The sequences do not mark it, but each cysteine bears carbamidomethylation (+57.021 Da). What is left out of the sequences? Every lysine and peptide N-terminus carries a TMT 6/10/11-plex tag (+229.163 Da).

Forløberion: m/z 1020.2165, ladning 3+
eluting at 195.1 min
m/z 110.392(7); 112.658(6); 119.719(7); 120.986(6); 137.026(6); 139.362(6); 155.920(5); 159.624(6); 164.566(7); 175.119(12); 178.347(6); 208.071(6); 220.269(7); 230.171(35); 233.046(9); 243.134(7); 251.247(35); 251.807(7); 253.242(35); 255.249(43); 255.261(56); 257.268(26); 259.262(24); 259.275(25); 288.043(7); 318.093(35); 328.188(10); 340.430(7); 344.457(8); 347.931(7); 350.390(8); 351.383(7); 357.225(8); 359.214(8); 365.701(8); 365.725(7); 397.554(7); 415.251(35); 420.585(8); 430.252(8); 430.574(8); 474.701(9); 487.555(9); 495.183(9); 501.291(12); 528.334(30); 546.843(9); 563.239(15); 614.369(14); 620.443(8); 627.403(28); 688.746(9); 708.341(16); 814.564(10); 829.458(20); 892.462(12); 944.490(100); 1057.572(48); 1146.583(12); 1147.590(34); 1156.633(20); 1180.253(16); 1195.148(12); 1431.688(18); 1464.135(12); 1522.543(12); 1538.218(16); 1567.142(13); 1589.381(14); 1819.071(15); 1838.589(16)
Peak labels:
* 175.12 = y1 +R
* 563.24 = y4 +PMC
* 415.25 = b2 +GQ
* 528.33 = b3 +L
* 627.40 = b4 +V
* 829.46 = b6 +SD
* 944.49 = b7 +D
* 1057.57 = b8 +L
* 1156.63 = b9 +V
* 1431.69 = y10-NH3
* 318.09 = int. SDD
* 328.19 = int. DLV
* 230.17 = cleaved tag
Shortlist:
1. GQLVSDDLVVELIDENLGKPMCR (prob. 90%)
Molecular formula: C126[13C]8H226N32[15N]2O42S2 | Theoretical neutral mass: 3057.6244 Da | Mass error: +1.1 ppm | Intensity explained: 35% | Backbone bonds with an ion: 9 of 22 | Source protein: Adenylate kinase (MGAL_10B014075, A0A8B6GKD6) | Species: Mytilus galloprovincialis | Measured neutral mass: 3057.628 Da | Residues whose order the peaks leave open: G1-Q2, S5-D6, V10-K19, P20-C22

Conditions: Taxon: Mytilus galloprovincialis. Sample conditions: material: oocytes; multiplexed conditions: seawater control, DMSO 1.5 M, ethylene glycol 1.5 M, each cryoprotectant with flash freezing or monitored slow freezing; fraction: 4. Proteolysis was carried out with trypsin. Instrument used: LTQ Orbitrap Elite.